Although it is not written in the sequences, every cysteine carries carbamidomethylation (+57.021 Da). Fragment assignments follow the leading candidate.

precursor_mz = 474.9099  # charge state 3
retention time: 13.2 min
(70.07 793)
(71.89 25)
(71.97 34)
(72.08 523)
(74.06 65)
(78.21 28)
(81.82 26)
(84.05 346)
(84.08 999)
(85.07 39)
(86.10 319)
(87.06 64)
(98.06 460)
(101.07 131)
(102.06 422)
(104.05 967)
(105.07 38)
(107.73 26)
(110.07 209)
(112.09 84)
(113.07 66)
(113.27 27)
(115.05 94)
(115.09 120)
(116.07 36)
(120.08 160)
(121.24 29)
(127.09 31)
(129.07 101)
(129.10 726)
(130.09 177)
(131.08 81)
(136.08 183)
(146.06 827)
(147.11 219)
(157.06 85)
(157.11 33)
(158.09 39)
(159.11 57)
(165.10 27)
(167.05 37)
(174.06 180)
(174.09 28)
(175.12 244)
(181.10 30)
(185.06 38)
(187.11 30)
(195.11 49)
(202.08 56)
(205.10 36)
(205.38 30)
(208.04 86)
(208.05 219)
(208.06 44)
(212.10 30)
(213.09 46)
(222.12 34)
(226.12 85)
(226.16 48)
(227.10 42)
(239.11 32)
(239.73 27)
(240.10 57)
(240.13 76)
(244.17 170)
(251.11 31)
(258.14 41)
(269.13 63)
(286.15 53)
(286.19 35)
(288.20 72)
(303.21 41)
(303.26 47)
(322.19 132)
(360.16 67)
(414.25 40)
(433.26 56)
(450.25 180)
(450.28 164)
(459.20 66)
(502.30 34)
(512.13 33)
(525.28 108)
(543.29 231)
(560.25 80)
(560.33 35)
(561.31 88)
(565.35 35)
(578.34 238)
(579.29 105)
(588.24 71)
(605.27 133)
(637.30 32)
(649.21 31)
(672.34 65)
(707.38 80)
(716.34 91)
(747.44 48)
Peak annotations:
147.11 y1 +K
74.06 y1^2+
303.21 y2 +R
450.28 y3 +F
578.34 y4 +Q
707.38 y5 +E
174.06 b1 +(ac)-M
459.20 b3 +ER
588.24 b4 +E
716.34 b5 +K
129.10 y1-H2O
130.09 y1-NH3
286.19 y2-NH3
433.26 y3-NH3
560.33 y4-H2O
561.31 y4-NH3
146.06 a1
560.25 a4
414.25 internal REK
543.29 internal EREK
84.05 imm E-H2O
84.08 imm K-NH3
101.07 imm Q
102.06 imm E
104.05 imm M
112.09 imm R-NH3
120.08 imm F
Likeliest peptide: (ac)-MEREKEQFRK [confident]
Modifications: acetylation on the N-terminus; Monoisotopic mass: 1421.7085 Da; Mass error: -0.5 ppm; Bond coverage: 8 of 9

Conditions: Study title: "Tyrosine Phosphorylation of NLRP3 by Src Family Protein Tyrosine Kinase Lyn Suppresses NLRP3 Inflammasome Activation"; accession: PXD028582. In terms of species, the sample is from Mus musculus. The study asks how the NLRP3 inflammasome is regulated, focusing on tyrosine phosphorylation of NLRP3 by the Src family kinase Lyn after inflammasome stimulation. Mass spectrometry was used to map phosphorylation sites on NLRP3, identifying Tyr918. Only one run is deposited, apparently from ATP-stimulated material. The proteins had been digested by trypsin. The instrument in this experiment was Q Exactive HF.